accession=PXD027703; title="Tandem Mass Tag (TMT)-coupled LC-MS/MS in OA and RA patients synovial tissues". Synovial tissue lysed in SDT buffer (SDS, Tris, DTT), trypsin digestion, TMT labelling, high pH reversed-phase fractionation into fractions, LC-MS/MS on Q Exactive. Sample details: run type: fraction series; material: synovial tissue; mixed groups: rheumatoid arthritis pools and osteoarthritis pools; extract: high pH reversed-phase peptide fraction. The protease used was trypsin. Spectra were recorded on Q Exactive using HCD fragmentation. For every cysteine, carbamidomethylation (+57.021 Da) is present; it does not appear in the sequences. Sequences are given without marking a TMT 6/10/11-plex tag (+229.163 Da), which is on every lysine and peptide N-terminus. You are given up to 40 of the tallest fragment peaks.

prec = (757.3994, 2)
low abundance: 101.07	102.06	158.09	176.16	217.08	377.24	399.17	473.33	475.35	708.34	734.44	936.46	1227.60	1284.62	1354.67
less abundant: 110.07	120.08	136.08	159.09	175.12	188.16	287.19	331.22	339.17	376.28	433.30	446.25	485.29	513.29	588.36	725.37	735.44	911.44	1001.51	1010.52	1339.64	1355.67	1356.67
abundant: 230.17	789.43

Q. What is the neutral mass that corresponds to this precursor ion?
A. The expression (m/z − 1.00728) × 2 evaluates to 1512.784 Da.

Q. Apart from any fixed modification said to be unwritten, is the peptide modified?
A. Negative.

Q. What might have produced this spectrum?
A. GPEPDWVLSER (99%)

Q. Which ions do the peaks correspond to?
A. Imm-E at 102.06, y1-NH3 at 158.09, Imm-W at 159.09, y1 at 175.12, intact tag at 230.17, b1 at 287.19, PDW internal at 399.17, a3 at 485.29, b3 at 513.29, b5 at 725.37, y6 at 789.43, b6 at 911.44, y8 at 1001.51, b7 at 1010.52, y10 at 1227.60

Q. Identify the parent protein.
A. Reticulocalbin-1 (RCN1, Q15293), residues 239 to 249.

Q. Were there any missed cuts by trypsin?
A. Missed cleavages: none.